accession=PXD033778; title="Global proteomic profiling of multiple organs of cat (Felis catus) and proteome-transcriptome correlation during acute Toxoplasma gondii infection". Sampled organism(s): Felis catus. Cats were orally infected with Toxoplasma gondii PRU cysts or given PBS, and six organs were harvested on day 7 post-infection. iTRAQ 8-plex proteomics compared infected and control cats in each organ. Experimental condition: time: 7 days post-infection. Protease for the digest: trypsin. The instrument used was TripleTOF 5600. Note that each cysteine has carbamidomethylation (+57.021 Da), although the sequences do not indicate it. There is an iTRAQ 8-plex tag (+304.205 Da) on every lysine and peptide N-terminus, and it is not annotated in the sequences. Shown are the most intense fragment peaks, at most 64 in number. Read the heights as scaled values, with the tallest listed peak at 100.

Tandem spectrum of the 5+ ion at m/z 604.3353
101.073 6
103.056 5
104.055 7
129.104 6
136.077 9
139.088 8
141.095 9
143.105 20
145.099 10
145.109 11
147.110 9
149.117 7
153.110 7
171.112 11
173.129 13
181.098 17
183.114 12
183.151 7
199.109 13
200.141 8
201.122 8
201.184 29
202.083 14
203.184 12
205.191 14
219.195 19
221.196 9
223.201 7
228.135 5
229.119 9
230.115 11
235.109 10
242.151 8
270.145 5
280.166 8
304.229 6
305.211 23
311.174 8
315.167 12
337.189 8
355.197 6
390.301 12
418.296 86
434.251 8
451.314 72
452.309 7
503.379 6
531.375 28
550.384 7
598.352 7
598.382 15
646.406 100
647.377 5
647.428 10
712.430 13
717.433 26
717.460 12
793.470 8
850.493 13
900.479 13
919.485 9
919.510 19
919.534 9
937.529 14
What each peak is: 646.41 b3, 418.30 b1, 451.31 y1, 531.38 b2, 305.21 whole tag, 919.51 b6-18, 598.38 y2, 937.53 b6, 900.48 y5, 173.13 internal SL-28, 850.49 b5, 712.43 y3, 390.30 a1, 315.17 internal LSN, 793.47 b4, 201.12 internal SL, 242.15 internal LQ, 104.06 imm(M), 355.20 internal PTVG, 503.38 a2, 228.14 internal NL
Peptide call: LLDFGSLSNLQVTQPTVGMNFK
Confidence in the match: very likely, 90%
Molecular formula: C122[13C]14H221N33[15N]2O39S
Theoretical neutral mass: 3016.6517 Da
Mass error: -3.8 ppm
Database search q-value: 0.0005
Source protein: Small ribosomal subunit protein eS17 (RPS17, P63275)
Protein's organism: Felis catus
Measured neutral mass: 3016.640 Da